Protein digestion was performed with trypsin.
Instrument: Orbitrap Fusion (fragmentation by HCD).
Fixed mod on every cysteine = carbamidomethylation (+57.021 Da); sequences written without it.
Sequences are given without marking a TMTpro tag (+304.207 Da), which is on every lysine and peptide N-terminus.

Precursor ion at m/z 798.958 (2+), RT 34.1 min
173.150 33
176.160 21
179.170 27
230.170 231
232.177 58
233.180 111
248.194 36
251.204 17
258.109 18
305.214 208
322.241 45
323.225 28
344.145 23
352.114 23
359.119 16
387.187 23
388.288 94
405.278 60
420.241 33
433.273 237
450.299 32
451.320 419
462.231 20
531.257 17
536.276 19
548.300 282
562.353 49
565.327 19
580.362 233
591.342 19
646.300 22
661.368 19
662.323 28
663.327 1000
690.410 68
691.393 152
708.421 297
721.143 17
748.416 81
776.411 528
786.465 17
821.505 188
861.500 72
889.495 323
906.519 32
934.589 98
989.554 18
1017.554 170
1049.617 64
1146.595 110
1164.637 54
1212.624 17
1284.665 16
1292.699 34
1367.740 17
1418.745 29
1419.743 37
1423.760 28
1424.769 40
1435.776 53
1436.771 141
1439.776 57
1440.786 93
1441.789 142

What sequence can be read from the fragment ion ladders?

The neutral mass calculated from the precursor m/z 798.958 and charge 2+ is 1595.901 Da.

For the y series, read from the C-terminus and start from water plus a proton (19.018):
y1 451.320: +432.302 = K(+304.21)
y2 580.362: +129.042 = E
y3 708.421: +128.059 = Q
y4 821.505: +113.084 = L/I
y5 934.589: +113.084 = L/I
y6 1049.617: +115.028 = D
y7 1164.637: +115.020 = D
Difference between MH+ and the last y ion: 432.27 = Q with the terminal +304.21

b ions: N-terminus first, starting mass one proton (1.007):
b1 433.273: +432.266 = Q with the terminal +304.21
b2 548.300: +115.027 = D
b3 663.327: +115.027 = D
b4 776.411: +113.084 = L/I
b5 889.495: +113.084 = L/I
b6 1017.554: +128.059 = Q
b7 1146.595: +129.041 = E
Interval from the last b ion to the full peptide (MH+ less H2O): 432.30 = K(+304.21)

QDDIIQEK is the matched peptide, and its calculated mass is 1595.902 Da. These steps cannot tell L from I.

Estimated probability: 99%
Ion assignments:
y1	451.32
y2	580.36
y3	708.42
y4	821.51
y5	934.59
y6	1049.62
y7	1164.64
b1	433.27
b2	548.30
b3	663.33
b4	776.41
b5	889.50
b6	1017.55
b7	1146.60
y2-H2O	562.35
y3-H2O	690.41
y3-NH3	691.39
b3-NH3	646.30
a1	405.28
a4	748.42
a5	861.50
a6	989.55
int(QE)	258.11
int(DDI)	344.15
whole tag	305.21